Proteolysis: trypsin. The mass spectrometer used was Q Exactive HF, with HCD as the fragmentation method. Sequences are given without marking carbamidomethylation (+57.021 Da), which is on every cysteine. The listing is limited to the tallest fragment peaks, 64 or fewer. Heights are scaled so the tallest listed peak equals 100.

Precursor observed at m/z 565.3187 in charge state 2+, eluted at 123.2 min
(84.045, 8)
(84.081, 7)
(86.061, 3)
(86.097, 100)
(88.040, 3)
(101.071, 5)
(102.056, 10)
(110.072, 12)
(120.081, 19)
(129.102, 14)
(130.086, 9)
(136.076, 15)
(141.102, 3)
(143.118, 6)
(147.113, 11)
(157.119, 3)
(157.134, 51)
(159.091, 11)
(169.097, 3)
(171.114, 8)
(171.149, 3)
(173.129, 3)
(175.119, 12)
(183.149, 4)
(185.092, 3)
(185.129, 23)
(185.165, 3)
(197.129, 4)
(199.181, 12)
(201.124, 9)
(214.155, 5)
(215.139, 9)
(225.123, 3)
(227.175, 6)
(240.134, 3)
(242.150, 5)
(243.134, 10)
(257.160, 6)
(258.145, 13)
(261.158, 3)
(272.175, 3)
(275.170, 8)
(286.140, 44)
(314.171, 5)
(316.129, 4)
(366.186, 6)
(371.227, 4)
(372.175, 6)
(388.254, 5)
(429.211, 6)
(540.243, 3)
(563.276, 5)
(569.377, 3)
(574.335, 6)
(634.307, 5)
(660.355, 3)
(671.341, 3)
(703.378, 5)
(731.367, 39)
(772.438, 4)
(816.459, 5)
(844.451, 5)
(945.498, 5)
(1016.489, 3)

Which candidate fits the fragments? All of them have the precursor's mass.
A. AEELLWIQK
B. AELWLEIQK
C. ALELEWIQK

C, namely ALELEWIQK. In terms of matched b and y ions, the counts are 4 for A, 5 for B and 9 for C.

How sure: 0.99
Peak labels: 84.045 imm. E-H2O; 84.081 imm. K-NH3; 86.097 imm. L/I; 101.071 imm. Q; 102.056 imm. E; 129.102 y1-H2O; 130.086 y1-NH3; 147.113 y1; 157.134 a2; 159.091 imm. W; 185.129 b2; 214.155 internal IQ-CO; 215.139 internal LE-CO; 225.123 internal LE-H2O; 242.150 internal IQ; 243.134 internal LE; 257.160 y2-H2O; 258.145 y2-NH3; 275.170 y2; 314.171 b3; 316.129 internal EW; 371.227 y3-NH3; 372.175 internal ELE; 388.254 y3; 429.211 internal LEW; 574.335 y4; 703.378 y5; 816.459 y6; 945.498 y7
Probable second peptide in the scan: LGDLPAWMAR, charge 2, m/z 565.30; its peaks: 171.114 b2; 175.119 y1; 286.140 b3; 563.276 y4; 731.367 y6; 844.451 y7